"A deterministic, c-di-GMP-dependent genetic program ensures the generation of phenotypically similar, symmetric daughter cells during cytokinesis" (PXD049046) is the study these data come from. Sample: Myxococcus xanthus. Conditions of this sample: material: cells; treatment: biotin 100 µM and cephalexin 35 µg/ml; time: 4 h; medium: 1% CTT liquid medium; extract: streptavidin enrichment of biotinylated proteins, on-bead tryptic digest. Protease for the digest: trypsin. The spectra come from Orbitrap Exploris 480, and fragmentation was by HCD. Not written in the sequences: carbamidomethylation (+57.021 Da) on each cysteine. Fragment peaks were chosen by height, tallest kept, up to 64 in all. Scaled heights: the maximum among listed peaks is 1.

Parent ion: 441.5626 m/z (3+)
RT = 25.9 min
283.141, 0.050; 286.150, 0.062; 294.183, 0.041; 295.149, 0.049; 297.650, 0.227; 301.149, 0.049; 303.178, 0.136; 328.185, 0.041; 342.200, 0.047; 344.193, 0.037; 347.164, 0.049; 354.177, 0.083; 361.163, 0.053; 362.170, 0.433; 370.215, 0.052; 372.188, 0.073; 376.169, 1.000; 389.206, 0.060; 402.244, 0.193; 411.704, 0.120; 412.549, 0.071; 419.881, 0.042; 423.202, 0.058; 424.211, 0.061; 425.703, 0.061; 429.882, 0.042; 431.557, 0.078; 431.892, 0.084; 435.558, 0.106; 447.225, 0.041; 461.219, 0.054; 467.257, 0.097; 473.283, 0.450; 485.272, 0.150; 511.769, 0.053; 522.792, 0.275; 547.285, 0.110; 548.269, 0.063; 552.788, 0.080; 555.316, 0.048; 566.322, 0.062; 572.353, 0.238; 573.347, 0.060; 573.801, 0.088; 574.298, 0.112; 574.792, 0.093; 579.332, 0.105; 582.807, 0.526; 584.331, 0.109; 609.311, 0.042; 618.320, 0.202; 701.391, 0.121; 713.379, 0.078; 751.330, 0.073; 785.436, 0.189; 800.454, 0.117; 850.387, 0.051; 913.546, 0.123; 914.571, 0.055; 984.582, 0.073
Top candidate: SAAAALVEVAVQR with a calcium ion in place of two protons (+37.947 Da) (unlocalised) (0.90)
Peak assignments: b_4-H2O 283.14, y_2-NH3 286.15, b_4 301.15, y_2 303.18, a_5 344.19, b_5-H2O 354.18, b_5 372.19, y_3 402.24, y_12+++ 412.55, p-H2O+++ 435.56, b_6-H2O 467.26, y_4 473.28, b_6 485.27, y_9++ 511.77, y_10++ 547.29, y_5 572.35, y_11-H2O++ 573.80, y_11-NH3++ 574.30, y_11++ 582.81, y_12++ 618.32, b_8 751.33